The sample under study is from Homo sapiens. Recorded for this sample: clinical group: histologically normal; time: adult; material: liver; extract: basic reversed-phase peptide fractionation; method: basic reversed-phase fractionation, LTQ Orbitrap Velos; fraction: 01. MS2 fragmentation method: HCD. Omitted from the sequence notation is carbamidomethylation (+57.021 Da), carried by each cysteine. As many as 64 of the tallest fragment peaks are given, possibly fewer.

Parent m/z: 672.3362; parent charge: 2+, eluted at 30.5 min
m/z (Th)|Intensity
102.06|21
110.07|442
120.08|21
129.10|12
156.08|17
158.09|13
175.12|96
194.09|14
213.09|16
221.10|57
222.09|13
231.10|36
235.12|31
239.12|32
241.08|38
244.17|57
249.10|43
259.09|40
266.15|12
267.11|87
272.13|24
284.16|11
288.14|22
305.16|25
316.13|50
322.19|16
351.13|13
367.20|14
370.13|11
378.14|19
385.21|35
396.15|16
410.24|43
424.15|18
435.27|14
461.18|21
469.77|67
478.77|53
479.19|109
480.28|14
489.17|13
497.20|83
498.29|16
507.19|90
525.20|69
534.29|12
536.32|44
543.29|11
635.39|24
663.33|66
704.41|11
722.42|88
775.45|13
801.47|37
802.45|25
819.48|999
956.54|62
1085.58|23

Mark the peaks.
102.06,a1
110.07,imm H
120.08,imm F
158.09,y1-NH3
175.12,y1
231.10,a2
235.12,int(HP)
239.12,int(EH-CO)
241.08,b2-H2O
249.10,int(EH-H2O)
259.09,b2
266.15,int(PSV-H2O)
267.11,int(EH)
284.16,int(PSV)
305.16,y2-NH3
322.19,y2
370.13,b3-H2O
378.14,int(EEH-H2O)
385.21,int(PSVT)
396.15,int(EEH)
410.24,y7²⁺
435.27,y3
469.77,y8-H2O²⁺
478.77,y8²⁺
497.20,a4
498.29,int(PSVTL)
507.19,b4-H2O
525.20,b4
534.29,y9-H2O²⁺
536.32,y4
543.29,y9²⁺
635.39,y5
663.33,p-H2O²⁺
704.41,y6-H2O
722.42,y6
801.47,y7-H2O
802.45,y7-NH3
819.48,y7
956.54,y8
1085.58,y9

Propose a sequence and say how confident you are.
EEEHPSVTLFR
Estimated probability: 0.99

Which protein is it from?
Aminoacylase-1 (ACY1, Q03154), residues 7 to 17.